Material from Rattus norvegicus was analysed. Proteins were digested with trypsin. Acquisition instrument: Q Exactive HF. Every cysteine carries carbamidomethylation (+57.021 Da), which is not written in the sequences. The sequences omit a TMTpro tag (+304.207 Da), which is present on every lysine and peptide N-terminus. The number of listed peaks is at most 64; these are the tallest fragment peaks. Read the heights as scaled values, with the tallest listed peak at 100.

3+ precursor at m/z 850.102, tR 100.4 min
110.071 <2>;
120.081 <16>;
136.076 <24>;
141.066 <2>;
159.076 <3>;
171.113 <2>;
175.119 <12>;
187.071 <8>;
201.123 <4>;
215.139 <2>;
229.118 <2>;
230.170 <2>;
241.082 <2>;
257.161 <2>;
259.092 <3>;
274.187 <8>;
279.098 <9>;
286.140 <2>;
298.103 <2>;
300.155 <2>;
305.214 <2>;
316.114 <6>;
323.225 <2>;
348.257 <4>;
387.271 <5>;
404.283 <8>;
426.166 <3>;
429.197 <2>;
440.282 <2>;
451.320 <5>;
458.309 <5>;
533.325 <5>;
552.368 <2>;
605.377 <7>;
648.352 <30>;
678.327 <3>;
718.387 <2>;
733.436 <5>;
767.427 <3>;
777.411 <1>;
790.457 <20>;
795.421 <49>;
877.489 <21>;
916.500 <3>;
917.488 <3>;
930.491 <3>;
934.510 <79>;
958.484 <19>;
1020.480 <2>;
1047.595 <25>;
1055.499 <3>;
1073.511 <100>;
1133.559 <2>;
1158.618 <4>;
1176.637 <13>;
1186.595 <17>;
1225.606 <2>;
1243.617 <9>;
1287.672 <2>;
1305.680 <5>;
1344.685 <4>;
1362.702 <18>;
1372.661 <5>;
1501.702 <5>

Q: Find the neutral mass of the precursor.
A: 2547.284 Da, calculated as (m/z − 1.00728) × 3.

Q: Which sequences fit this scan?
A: VEDFYDIGEELGSGQFAIVR
Est. probability: 99%

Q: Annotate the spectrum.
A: Imm-F at 120.081 | Imm-Y at 136.076 | int GE-28 at 159.076 | int IG at 171.113 | y(1) at 175.119 | int GE at 187.071 | int DI-28 at 201.123 | int DI at 229.118 | int EE-18 at 241.082 | y(2)-17 at 257.161 | int EE at 259.092 | y(2) at 274.187 | int YD at 279.098 | int DIG at 286.140 | int GEE-18 at 298.103 | int IGE at 300.155 | cleaved tag at 305.214 | int GEE at 316.114 | y(3) at 387.271 | b(1) at 404.283 | int DFY at 426.166 | int IGEE at 429.197 | y(4) at 458.309 | b(2) at 533.325 | y(5) at 605.377 | b(3) at 648.352 | y(6) at 733.436 | a(4) at 767.427 | b(4)-18 at 777.411 | y(7) at 790.457 | b(4) at 795.421 | y(8) at 877.489 | y(9)-18 at 916.500 | y(9)-17 at 917.488 | a(5) at 930.491 | y(9) at 934.510 | b(5) at 958.484 | y(10) at 1047.595 | b(6)-18 at 1055.499 | b(6) at 1073.511 | y(11)-18 at 1158.618 | y(11) at 1176.637 | b(7) at 1186.595 | b(8)-18 at 1225.606 | b(8) at 1243.617 | y(12)-18 at 1287.672 | y(12) at 1305.680 | y(13)-18 at 1344.685 | y(13) at 1362.702 | b(9) at 1372.661 | b(10) at 1501.702

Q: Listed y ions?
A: y1, y2, y3, y4, y5, y6, y7, y8, y9, y10, y11, y12 and y13.

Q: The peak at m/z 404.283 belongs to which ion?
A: m/z 404.283 is b(1): the first residue (V), charge 1+.

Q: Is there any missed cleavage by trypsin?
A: Missed cleavages: none.

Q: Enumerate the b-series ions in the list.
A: b1, b2, b3, b4, b5, b6, b7, b8, b9 and b10.